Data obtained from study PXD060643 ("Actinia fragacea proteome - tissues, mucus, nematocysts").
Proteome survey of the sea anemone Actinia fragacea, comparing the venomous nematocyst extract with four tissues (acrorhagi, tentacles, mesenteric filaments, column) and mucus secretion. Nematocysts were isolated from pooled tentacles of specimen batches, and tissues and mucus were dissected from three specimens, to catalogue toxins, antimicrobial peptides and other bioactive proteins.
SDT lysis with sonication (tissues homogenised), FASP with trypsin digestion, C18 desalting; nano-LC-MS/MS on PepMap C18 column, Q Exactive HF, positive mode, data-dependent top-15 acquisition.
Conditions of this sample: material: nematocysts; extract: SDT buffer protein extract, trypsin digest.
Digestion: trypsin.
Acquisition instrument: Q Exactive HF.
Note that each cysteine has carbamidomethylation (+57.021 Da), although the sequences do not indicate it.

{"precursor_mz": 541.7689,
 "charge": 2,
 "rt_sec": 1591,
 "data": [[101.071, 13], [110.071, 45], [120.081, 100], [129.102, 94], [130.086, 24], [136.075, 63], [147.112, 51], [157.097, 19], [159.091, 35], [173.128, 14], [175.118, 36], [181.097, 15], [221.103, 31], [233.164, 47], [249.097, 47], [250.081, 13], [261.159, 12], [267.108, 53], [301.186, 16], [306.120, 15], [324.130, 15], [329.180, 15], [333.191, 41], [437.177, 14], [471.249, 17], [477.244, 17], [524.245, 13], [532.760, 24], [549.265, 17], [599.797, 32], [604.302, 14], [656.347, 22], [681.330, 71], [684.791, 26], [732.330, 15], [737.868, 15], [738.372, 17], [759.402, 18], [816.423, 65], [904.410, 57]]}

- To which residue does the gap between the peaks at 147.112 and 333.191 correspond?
  They sit 186.079 apart, and that matches tryptophan (W) (residue mass 186.079).

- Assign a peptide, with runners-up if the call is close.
  EHGPLSEWK
ID confidence: 0.99

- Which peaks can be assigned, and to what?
  imm. H 110.071
y1-H2O 129.102
y1-NH3 130.086
y1 147.112
imm. W 159.091
b2-H2O 249.097
b2 267.108
b3-H2O 306.120
b3 324.130
y2 333.191
y8 2+ 477.244
prec-H2O 2+ 532.760
y4 549.265
b7-H2O 732.330
y6 759.402
y7 816.423

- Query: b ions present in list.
  b2 and b3.

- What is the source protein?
  60S ribosomal protein L10-like (LOC116308881, A0A6P8J675, Actinia tenebrosa), residues 202 to 210.